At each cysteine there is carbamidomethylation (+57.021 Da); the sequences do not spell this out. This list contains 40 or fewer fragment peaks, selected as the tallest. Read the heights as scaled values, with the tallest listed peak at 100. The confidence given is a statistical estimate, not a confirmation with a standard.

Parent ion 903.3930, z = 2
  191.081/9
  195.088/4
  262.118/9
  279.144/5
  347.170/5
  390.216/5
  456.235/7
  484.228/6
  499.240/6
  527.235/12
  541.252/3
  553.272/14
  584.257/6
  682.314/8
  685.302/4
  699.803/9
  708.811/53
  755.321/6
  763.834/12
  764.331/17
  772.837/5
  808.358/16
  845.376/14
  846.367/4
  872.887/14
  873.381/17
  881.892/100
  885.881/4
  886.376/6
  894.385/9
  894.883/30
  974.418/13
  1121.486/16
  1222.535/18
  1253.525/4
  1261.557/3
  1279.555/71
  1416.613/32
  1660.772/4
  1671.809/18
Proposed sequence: [Carbamyl]-FAQHGTFEYEYSQR
ID confidence: almost certain, 99%
Modified residues: carbamylation on the N-terminus | Monoisotopic mass: 1804.7805 Da | Error: -5.0 ppm | Explained intensity: 58% | Bonds covered: 10 of 13 | Protein's organism: Homo sapiens | Residues the ladder does not order: Y11-R14
Fragment assignments: 1279.56 y10, 708.81 y11(2+), 894.88 precursor-NH3(2+), 1222.54 y9, 764.33 y12-NH3(2+), 1121.49 y8, 808.36 y13(2+), 845.38 y6, 553.27 y4, 974.42 y7, 527.24 b4, 763.83 y12-H2O(2+), 894.39 precursor-H2O(2+), 262.12 b2, 191.08 b1, 682.31 y5, 499.24 a4, 584.26 b5, 772.84 y12(2+), 685.30 b6, 1253.53 b10, 195.09 internal HG

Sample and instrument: Sample: Homo sapiens. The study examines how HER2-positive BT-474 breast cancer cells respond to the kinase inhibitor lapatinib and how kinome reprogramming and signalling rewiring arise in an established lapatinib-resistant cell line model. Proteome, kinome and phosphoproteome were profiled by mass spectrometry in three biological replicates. The sample: strain: BT-474; material: cultured breast cancer cells; extract: full proteome, hydrophilic strong anion exchange fractionation; fraction: 22. Protease for the digest: trypsin. Fragmentation technique: HCD.